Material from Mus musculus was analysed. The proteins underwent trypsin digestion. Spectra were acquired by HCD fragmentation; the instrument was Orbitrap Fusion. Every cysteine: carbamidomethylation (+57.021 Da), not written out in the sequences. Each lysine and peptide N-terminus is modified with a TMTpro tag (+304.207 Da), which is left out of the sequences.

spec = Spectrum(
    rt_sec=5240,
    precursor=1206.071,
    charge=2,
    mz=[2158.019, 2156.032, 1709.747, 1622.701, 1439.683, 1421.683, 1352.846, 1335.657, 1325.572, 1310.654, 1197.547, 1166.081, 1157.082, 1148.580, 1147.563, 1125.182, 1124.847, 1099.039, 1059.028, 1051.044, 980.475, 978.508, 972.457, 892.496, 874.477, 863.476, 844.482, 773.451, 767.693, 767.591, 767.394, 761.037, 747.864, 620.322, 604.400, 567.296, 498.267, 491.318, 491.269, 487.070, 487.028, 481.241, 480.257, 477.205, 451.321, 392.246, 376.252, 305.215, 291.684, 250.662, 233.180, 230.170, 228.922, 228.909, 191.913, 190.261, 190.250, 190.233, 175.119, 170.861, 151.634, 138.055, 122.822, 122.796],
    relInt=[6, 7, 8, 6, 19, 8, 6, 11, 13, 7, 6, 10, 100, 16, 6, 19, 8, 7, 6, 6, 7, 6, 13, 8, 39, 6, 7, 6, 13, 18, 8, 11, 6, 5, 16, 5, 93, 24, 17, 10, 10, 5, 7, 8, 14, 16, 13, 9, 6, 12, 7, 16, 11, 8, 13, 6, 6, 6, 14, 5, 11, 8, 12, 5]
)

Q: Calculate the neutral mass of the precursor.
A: In daltons, 2410.127, from (m/z − 1.00728) × 2.

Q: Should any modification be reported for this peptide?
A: Yes, it is modified: phosphorylation on S16.

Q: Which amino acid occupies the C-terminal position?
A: Arginine, i.e. R.

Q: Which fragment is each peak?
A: {"1157.082": "prec-H3PO4++", "498.267": "y(4)", "874.477": "y(8)-H3PO4", "491.318": "b(2)", "1439.683": "b(12)", "1148.580": "b(9)-H2O", "604.400": "b(3)", "392.246": "b(1)", "175.119": "y(1)", "972.457": "y(8)", "1335.657": "y(13)-H3PO4", "305.215": "cleaved tag", "1421.683": "b(12)-H2O", "480.257": "y(4)-H2O", "863.476": "b(6)", "1197.547": "prec-NH3++", "978.508": "b(7)", "481.241": "y(4)-NH3"}

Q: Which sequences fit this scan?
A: SVLSGDDSTGSEPPLS(ph)PPER (99%)